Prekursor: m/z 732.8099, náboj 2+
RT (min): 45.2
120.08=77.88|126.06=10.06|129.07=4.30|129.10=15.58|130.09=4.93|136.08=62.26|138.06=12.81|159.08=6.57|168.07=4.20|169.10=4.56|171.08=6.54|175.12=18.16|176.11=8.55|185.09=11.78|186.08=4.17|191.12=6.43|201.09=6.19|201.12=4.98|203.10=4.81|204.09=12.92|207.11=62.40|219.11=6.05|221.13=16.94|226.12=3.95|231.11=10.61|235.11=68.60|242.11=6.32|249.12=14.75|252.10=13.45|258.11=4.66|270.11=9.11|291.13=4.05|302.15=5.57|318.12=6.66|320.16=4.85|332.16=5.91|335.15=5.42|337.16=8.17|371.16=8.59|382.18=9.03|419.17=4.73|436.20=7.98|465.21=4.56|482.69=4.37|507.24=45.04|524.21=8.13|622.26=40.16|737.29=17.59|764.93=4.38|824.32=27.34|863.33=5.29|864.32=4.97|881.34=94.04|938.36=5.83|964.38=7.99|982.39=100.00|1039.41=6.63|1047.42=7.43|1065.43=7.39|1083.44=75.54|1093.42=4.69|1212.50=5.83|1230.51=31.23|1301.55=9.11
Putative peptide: YAFTTGSDDATC[Carbamidomethyl]R (0.99)
Modified residues: carbamidomethylation on C12
Elemental formula: C60H89N17O24S
Share of listed intensity explained: 82%
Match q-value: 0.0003
Observed mass: 1463.605 Da
Annotated peaks:
mz,ion
120.08,imm. F
136.08,imm. Y
159.08,int. TG
175.12,y1
185.09,int. TT-H2O
191.12,int. AF-CO
203.10,int. TT
207.11,a2
219.11,int. AF
221.13,int. FT-CO
231.11,int. FT-H2O
235.11,b2
249.12,int. FT
302.15,int. AFT-H2O
318.12,y2-NH3
320.16,int. AFT
335.15,y2
382.18,b3
419.17,y3-NH3
436.20,y3
465.21,b4-H2O
482.69,y9-H2O^2
507.24,y4
622.26,y5
737.29,y6
824.32,y7
863.33,y8-H2O
864.32,y8-NH3
881.34,y8
964.38,y9-H2O
982.39,y9
1065.43,y10-H2O
1083.44,y10
1212.50,y11-H2O
1230.51,y11
1301.55,y12

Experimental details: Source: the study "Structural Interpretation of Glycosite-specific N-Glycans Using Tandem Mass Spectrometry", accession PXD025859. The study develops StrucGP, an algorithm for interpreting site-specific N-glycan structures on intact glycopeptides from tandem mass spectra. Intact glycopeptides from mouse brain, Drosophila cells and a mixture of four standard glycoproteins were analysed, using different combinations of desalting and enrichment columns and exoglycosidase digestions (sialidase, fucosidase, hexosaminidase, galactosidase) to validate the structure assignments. Sample details: organism: Mus musculus; material: brain; treatment: sialidase. The protein sample was treated with trypsin for digestion. Fragmentation was carried out by HCD, with Orbitrap Fusion Lumos as the instrument.